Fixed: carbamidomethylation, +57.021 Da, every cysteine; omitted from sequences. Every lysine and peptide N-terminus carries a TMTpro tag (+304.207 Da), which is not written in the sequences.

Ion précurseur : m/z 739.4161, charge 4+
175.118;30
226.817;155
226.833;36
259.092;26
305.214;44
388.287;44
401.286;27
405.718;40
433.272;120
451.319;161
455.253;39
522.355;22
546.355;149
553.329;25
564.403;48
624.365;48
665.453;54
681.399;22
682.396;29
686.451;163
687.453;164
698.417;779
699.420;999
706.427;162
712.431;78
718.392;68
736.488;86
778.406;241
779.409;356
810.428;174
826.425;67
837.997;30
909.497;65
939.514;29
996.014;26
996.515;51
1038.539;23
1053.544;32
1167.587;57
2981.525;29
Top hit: FTAEGVQ(+0.98)EIDYKDIATLK
Confidence in the match: 99%
Next best: n/a
Modified residues: deamidation on Q7
Calculated mass: 2953.6470 Da
Share of listed intensity explained: 18%
Bond coverage: 12 of 17
Observed mass: 2953.635 Da
Order not fixed by the main ion series: F1-T2, E4-G5, D10-D13
Explained peaks: 451.319 is y1 +K; 564.403 is y2 +L; 665.453 is y3 +T; 736.488 is y4 +A; 837.997 is y9 2+; 553.329 is b2 +FT; 624.365 is b3 +A; 810.428 is b5 +EG; 909.497 is b6 +V; 1038.539 is b7 +Q(+0.98); 1167.587 is b8 +E; 1053.544 is b13 2+; 305.214 is whole tag

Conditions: The peptides result from digestion with trypsin. The experiment used Orbitrap Fusion Lumos as its mass spectrometer.